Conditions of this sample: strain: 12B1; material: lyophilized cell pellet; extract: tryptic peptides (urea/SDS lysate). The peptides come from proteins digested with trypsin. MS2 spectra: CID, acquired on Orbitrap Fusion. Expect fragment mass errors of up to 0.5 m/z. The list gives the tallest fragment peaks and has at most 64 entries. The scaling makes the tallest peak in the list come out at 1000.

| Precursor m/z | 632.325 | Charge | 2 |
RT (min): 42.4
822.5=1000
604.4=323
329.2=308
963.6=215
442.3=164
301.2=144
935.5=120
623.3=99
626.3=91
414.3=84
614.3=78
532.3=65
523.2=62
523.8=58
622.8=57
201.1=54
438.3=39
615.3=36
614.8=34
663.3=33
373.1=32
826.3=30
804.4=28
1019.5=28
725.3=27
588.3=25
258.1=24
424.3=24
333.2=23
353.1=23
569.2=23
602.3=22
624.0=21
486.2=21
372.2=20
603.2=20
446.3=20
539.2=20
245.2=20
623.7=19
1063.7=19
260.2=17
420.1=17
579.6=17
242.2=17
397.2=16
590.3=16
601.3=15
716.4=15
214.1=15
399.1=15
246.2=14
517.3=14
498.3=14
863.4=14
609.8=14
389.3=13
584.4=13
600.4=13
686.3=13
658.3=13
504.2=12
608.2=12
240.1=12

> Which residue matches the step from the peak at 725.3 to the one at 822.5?
Gap of 97.2 observed, consistent with residue mass 97.1 for proline (P).

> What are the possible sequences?
AEQLPVGMHPGK, very strong, 99%

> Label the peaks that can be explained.
| m/z | ion |
|---|---|
| 201.1 | b(2) |
| 301.2 | y(3) |
| 329.2 | b(3) |
| 414.3 | a(4) |
| 424.3 | b(4)-18 |
| 438.3 | y(4) |
| 442.3 | b(4) |
| 532.3 | y(10)^2+ |
| 569.2 | y(5) |
| 623.3 | prec-18^2+ |
| 626.3 | y(6) |
| 725.3 | y(7) |
| 804.4 | y(8)-18 |
| 822.5 | y(8) |
| 826.3 | b(8) |
| 935.5 | y(9) |
| 963.6 | b(9) |

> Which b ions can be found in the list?
b2, b3, b4, b8 and b9.

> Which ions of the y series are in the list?
y3, y4, y5, y6, y7, y8, y9 and y10.

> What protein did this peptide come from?
Uncharacterized protein (AB1Y20_002362, A0AB34JAW7), residues 31 to 42.

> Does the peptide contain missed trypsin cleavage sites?
No site was missed.